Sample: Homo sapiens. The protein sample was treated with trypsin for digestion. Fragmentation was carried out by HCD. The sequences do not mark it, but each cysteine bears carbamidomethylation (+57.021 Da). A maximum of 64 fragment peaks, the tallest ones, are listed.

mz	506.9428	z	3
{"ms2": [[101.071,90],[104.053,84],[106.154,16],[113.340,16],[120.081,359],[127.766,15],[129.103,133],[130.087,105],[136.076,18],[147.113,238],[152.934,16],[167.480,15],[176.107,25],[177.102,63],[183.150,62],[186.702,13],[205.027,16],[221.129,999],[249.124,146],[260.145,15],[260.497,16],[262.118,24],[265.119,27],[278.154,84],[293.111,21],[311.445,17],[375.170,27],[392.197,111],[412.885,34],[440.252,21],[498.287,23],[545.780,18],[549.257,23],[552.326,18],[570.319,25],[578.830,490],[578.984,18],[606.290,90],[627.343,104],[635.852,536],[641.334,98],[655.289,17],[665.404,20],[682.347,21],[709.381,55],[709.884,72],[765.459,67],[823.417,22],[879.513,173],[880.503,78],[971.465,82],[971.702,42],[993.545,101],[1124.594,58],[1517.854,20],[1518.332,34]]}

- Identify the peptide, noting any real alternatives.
  TFNPIRAIVDNMK (99%)

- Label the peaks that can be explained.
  {"imm M": 104.05, "imm F": 120.08, "y1-H2O": 129.10, "y1-NH3": 130.09, "y1": 147.11, "a2": 221.13, "b2": 249.12, "y2-H2O": 260.15, "internal-FN": 262.12, "y2": 278.15, "y3-NH3": 375.17, "y3": 392.20, "b9-NH3++": 498.29, "y10-NH3++": 570.32, "y10++": 578.83, "y5": 606.29, "y11-NH3++": 627.34, "y11++": 635.85, "y12++": 709.38, "y12++ isotope": 709.88}

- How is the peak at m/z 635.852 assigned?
  The m/z 635.852 peak is y11++, meaning the last 11 residues (NPIRAIVDNMK), charge 2+.

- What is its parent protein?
  Tyrosine aminotransferase (TAT, P17735), residues 52 to 64.

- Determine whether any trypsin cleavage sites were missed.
  1, C-terminal to R6.

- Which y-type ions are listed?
  y1, y2, y3, y5, y10, y11 and y12.